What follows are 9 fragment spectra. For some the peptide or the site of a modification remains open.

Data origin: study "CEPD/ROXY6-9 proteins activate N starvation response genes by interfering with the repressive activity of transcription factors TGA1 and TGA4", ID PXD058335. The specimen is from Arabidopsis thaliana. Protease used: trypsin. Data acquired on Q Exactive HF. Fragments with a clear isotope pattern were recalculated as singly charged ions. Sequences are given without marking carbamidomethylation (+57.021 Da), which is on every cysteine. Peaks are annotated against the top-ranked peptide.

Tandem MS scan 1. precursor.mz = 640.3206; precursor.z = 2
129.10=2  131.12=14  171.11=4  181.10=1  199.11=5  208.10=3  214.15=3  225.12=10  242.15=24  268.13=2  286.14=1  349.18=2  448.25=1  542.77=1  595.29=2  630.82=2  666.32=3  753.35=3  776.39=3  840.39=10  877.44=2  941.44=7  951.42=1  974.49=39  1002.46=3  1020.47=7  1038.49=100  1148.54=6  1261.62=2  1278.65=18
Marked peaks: 349.18 = y3+ | 448.25 = y4+ | 595.29 = y5+ | 666.32 = y6+ | 753.35 = y7+ | 840.39 = y8+ | 941.44 = y9+ | 1038.49 = y10+ | 242.15 = b2+ | 776.39 = y8-CH4SO+ | 877.44 = y9-CH4SO+ | 974.49 = y10-CH4SO+ | 1020.47 = y10-H2O+ | 1148.54 = y11-H2O+ | 225.12 = b2-NH3+ | 214.15 = a2+ | 171.11 = int(PT-CO) | 181.10 = int(PT-H2O) | 199.11 = int(PT) | 268.13 = int(PTS-H2O) | 286.14 = int(PTS)
Best match: IQPTSSAM[Oxidation]VSSR [0.99]
Modified residues: oxidation on M8

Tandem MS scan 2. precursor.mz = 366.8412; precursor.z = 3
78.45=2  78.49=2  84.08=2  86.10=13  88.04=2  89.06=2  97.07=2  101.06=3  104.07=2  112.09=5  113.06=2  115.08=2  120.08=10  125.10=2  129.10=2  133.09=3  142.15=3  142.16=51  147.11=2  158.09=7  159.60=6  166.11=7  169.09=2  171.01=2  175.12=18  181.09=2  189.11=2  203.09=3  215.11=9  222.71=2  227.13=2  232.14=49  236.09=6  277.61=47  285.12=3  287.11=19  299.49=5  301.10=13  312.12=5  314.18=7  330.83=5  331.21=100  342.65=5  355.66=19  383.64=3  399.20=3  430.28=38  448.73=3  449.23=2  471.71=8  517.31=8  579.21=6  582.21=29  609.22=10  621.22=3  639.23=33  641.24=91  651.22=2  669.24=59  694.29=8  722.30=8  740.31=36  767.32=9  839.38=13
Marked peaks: 175.12 = y1+ | 232.14 = y2+ | 331.21 = y3+ | 166.11 = y3++ | 430.28 = y4+ | 399.20 = y7++ | 669.24 = b5+ | 158.09 = y1-NH3+ | 215.11 = y2-NH3+ | 314.18 = y3-NH3+ | 651.22 = b5-H2O+ | 88.04 = a1+ | 112.09 = R-NH3 immonium
Best match: DWM[Oxidation]GYVVGR [0.99]
Modified residues: oxidation on M3

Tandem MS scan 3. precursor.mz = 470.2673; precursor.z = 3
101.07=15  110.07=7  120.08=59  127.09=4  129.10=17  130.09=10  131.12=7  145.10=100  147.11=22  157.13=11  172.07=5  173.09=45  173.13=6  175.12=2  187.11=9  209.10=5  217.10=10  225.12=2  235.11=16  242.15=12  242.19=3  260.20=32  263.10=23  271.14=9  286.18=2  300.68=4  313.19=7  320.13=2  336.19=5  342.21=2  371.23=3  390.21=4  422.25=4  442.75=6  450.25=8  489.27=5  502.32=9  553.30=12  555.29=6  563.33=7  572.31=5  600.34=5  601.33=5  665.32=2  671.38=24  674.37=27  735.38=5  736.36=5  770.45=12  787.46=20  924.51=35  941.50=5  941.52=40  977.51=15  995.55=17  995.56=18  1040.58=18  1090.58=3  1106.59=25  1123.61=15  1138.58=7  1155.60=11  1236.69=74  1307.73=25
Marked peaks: 147.11 = y1+ | 260.20 = y2+ | 502.32 = y4+ | 674.37 = y6+ | 787.46 = y7+ | 924.51 = y8+ | 995.56 = y9+ | 1123.61 = y10+ | 1236.69 = y11+ | 1307.73 = y12+ | 173.09 = b2+ | 286.18 = b3+ | 129.10 = y1-H2O+ | 130.09 = y1-NH3+ | 242.19 = y2-H2O+ | 371.23 = y3-H2O+ | 489.27 = y9-H2O++ | 1106.59 = y10-NH3+ | 553.30 = y10-H2O++ | 145.10 = a2+ | 209.10 = int(AH) | 242.15 = int(LQ) | 313.19 = int(ALQ) | 450.25 = int(LQAH) | 101.07 = Q immonium | 110.07 = H immonium
Best match: TALQAHIGDIELK [0.90]
Modified residues: none

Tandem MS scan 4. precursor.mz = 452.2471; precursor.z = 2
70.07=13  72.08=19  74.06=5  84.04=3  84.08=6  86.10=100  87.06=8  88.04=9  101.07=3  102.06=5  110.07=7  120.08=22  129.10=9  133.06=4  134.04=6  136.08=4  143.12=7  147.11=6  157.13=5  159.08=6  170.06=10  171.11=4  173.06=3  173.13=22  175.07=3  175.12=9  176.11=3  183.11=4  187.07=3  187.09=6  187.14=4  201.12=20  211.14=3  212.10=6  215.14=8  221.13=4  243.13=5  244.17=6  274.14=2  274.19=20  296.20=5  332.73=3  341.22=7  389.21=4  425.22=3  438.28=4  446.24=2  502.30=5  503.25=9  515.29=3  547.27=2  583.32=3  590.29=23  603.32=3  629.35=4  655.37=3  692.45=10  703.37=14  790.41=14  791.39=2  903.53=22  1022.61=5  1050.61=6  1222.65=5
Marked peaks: 175.12 = y1+ | 274.19 = y2+ | 389.21 = y3+ | 446.24 = y4+ | 503.25 = y5+ | 590.29 = y6+ | 703.37 = y7+ | 790.41 = y8+ | 201.12 = b2+ | 183.11 = b2-H2O+ | 296.20 = b3-H2O+ | 173.13 = a2+ | 173.06 = int(GD) | 72.08 = V immonium | 86.10 = L/I immonium | 88.04 = D immonium
Best match: ISLSGGDVR [0.99]
Modified residues: none

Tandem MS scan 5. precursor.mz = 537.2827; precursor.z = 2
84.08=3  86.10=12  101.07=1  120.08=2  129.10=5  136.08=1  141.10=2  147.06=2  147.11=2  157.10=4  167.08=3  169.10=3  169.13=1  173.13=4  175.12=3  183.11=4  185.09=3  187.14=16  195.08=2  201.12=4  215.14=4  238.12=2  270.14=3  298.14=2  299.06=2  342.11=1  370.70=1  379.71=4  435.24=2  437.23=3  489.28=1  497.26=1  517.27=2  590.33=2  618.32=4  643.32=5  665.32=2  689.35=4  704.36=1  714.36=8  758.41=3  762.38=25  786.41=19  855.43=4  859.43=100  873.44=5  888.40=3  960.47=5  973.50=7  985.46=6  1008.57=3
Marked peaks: 175.12 = y1+ | 435.24 = y3+ | 665.32 = y5+ | 762.38 = y6+ | 859.43 = y7+ | 215.14 = b2+ | 187.14 = a2+ | 86.10 = L/I immonium | 136.08 = Y immonium
Best match: TIPPTEPYR [0.75]; VTSPQGDLTR [0.05]

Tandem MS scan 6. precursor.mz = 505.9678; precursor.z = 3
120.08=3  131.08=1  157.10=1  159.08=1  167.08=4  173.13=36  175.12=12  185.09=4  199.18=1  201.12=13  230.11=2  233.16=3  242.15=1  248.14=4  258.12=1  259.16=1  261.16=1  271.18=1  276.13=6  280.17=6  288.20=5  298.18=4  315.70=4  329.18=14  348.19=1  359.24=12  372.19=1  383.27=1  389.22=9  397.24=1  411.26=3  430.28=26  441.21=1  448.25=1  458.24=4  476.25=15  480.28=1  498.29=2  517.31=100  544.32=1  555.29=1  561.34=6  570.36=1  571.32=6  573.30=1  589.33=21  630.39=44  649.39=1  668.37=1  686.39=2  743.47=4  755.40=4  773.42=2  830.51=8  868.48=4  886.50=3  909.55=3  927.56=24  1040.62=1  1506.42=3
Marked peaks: 175.12 = y1+ | 288.20 = y2+ | 359.24 = y3+ | 430.28 = y4+ | 517.31 = y5+ | 259.16 = y5++ | 630.39 = y6+ | 315.70 = y6++ | 743.47 = y7+ | 830.51 = y8+ | 927.56 = y9+ | 201.12 = b2+ | 329.18 = b3+ | 476.25 = b4+ | 589.33 = b5+ | 686.39 = b6+ | 773.42 = b7+ | 886.50 = b8+ | 271.18 = y2-NH3+ | 909.55 = y9-H2O+ | 649.39 = y12-H2O++ | 458.24 = b4-H2O+ | 571.32 = b5-H2O+ | 668.37 = b6-H2O+ | 755.40 = b7-H2O+ | 868.48 = b8-H2O+ | 173.13 = a2+ | 448.25 = a4+ | 561.34 = a5+ | 131.08 = int(SA-CO) | 157.10 = int(PS-CO) | 159.08 = int(SA) | 167.08 = int(PS-H2O) | 185.09 = int(PS) | 233.16 = int(FL-CO) | 242.15 = int(LQ) | 248.14 = int(QF-CO) | 261.16 = int(FL) | 276.13 = int(QF) | 280.17 = int(LPS-H2O) | 298.18 = int(LPS) | 389.22 = int(LQF) | 411.26 = int(LPSI) | 498.29 = int(PSIIS) | 120.08 = F immonium
Best match: SLQFLPSIISAALR [0.99]
Modified residues: none

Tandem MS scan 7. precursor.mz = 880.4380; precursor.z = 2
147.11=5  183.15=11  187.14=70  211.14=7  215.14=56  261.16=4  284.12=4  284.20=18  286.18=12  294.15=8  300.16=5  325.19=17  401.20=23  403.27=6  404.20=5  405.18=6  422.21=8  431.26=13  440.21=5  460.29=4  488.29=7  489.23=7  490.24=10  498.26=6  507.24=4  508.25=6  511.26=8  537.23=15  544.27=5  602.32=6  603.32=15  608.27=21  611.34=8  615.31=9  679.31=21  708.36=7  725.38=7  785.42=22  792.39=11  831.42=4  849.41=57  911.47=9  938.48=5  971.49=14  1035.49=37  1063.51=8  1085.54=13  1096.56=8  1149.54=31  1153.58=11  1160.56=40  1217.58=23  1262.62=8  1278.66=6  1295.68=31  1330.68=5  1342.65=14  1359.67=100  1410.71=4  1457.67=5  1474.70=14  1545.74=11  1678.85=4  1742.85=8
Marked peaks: 147.11 = y1+ | 294.15 = y2+ | 422.21 = y3+ | 537.23 = y4+ | 608.27 = y5+ | 679.31 = y6+ | 792.39 = y7+ | 849.41 = y8+ | 1035.49 = y9+ | 1149.54 = y10+ | 1262.62 = y11+ | 1359.67 = y12+ | 1474.70 = y13+ | 1545.74 = y14+ | 215.14 = b2+ | 286.18 = b3+ | 401.20 = b4+ | 498.26 = b5+ | 611.34 = b6+ | 725.38 = b7+ | 911.47 = b8+ | 404.20 = y3-H2O+ | 405.18 = y3-NH3+ | 544.27 = y5-CH4SO+ | 615.31 = y6-CH4SO+ | 785.42 = y8-CH4SO+ | 971.49 = y9-CH4SO+ | 1085.54 = y10-CH4SO+ | 1295.68 = y12-CH4SO+ | 1342.65 = y12-NH3+ | 1457.67 = y13-NH3+ | 708.36 = b7-NH3+ | 187.14 = a2+ | 183.15 = int(PL-CO) | 211.14 = int(PL) | 284.12 = int(ADP) | 300.16 = int(LAD) | 325.19 = int(PLN) | 440.21 = int(DPLN) | 511.26 = int(PLNW)
Best match: TLADPLNWGLAADQM[Oxidation]K [0.99]
Modified residues: oxidation on M15

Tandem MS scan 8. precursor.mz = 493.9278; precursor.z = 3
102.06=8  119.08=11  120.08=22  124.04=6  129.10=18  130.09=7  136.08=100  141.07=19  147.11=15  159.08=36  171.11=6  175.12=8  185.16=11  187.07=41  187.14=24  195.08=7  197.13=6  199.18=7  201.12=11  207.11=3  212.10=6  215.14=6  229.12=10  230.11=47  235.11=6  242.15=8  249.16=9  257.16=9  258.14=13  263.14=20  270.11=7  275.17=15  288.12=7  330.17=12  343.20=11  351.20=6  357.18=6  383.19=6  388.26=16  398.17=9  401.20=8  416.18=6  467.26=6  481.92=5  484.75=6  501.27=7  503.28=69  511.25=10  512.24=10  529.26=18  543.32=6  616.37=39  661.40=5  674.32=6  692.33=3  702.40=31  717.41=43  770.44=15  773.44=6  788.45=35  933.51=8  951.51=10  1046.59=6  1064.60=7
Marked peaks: 147.11 = y1+ | 275.17 = y2+ | 388.26 = y3+ | 503.28 = y4+ | 616.37 = y5+ | 717.41 = y6+ | 788.45 = y7+ | 951.51 = y8+ | 1064.60 = y9+ | 187.07 = b2+ | 288.12 = b3+ | 416.18 = b4+ | 529.26 = b5+ | 692.33 = b6+ | 129.10 = y1-H2O+ | 130.09 = y1-NH3+ | 257.16 = y2-H2O+ | 258.14 = y2-NH3+ | 770.44 = y7-H2O+ | 933.51 = y8-H2O+ | 467.26 = y8-H2O++ | 1046.59 = y9-H2O+ | 270.11 = b3-H2O+ | 398.17 = b4-H2O+ | 511.25 = b5-H2O+ | 512.24 = b5-NH3+ | 674.32 = b6-H2O+ | 159.08 = a2+ | 501.27 = a5+ | 187.14 = int(TI-CO) | 197.13 = int(TI-H2O) | 201.12 = int(ID-CO) | 207.11 = int(YA-CO) | 212.10 = int(TQ-H2O) | 215.14 = int(TI) | 229.12 = int(ID) | 230.11 = int(TQ) | 235.11 = int(YA) | 242.15 = int(QL) | 330.17 = int(TID) | 343.20 = int(TQL) | 357.18 = int(DLQ) | 401.20 = int(ATID) | 102.06 = E immonium | 136.08 = Y immonium
Best match: GETQLYATIDLQK [0.99]
Modified residues: none

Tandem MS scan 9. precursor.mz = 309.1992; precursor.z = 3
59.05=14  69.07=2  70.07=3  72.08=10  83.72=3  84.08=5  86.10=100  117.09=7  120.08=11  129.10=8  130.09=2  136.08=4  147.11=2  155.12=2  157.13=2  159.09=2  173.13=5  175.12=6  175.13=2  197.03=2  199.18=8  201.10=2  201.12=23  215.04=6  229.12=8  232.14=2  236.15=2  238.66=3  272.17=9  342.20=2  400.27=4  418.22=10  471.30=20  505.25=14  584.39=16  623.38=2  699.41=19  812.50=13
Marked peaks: 175.12 = y1+ | 272.17 = y2+ | 400.27 = y3+ | 471.30 = y4+ | 236.15 = y4++ | 584.39 = y5+ | 699.41 = y6+ | 812.50 = y7+ | 342.20 = b3+ | 199.18 = a2+ | 201.12 = int(ID-CO) | 229.12 = int(ID) | 70.07 = P immonium | 84.08 = K-NH3 immonium | 86.10 = L/I immonium
Best match: LIDIAKPR [0.99]
Modified residues: none